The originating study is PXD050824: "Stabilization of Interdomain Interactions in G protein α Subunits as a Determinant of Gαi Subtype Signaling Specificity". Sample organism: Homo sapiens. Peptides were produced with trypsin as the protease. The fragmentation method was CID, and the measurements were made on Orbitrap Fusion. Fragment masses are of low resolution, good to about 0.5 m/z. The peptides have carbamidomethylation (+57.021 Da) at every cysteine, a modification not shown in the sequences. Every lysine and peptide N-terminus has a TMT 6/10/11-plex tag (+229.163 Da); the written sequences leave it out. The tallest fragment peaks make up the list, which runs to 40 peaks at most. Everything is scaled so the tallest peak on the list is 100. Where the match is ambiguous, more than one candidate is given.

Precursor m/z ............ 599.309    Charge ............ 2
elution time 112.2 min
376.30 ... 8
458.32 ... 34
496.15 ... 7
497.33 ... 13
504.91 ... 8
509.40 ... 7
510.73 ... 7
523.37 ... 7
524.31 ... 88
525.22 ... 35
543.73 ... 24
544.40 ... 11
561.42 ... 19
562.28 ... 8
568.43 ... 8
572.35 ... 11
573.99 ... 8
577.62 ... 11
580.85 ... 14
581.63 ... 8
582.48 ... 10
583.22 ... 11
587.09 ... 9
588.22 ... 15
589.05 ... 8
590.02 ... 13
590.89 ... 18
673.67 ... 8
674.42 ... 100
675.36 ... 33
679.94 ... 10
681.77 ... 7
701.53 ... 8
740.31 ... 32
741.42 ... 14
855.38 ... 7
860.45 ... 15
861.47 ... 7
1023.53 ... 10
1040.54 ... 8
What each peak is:
* 524.31 = y3
* 740.31 = y5
* 855.38 = y6
* 458.32 = b2
* 674.42 = b4
* 860.45 = b5
* 1023.53 = b6
* 525.22 = y3 13C
* 675.36 = b4 13C
* 741.42 = y5 13C
* 861.47 = b5 13C
Sequence: IDTDWYR - firm, 98%
PTMs: only the fixed ones; Calculated monoisotopic mass: 1196.6029 Da; Share of listed intensity explained: 55%; Bond coverage: 5 of 6; Precursor neutral mass: 1196.603 Da; Residues whose order the peaks leave open: T3-D4